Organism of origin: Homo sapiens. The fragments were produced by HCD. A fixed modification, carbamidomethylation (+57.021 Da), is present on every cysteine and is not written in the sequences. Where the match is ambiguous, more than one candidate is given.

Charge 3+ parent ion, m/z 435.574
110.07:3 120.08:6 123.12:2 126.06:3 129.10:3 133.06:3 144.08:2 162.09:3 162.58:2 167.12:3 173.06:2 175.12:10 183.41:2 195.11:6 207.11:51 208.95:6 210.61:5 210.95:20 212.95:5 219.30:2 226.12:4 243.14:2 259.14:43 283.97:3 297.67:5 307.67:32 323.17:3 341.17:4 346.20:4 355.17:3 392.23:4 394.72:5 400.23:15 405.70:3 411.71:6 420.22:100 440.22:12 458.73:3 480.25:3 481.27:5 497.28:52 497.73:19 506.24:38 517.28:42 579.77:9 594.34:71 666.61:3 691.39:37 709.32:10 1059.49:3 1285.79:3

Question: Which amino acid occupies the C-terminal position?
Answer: R (arginine).

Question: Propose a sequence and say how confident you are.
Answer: PPPQPPPPPPQR (prob. 0.99)

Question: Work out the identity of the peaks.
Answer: y1 at 175.12, y3 at 400.23, y4 at 497.28, y5 at 594.34, y5²⁺ at 297.67, y6 at 691.39, y6²⁺ at 346.20, y7²⁺ at 394.72, b2 at 195.11, b4 at 420.22, b5 at 517.28, y4-NH3 at 480.25, a2 at 167.12, a4 at 392.23, internal-PQ at 226.12, internal-PPQ at 323.17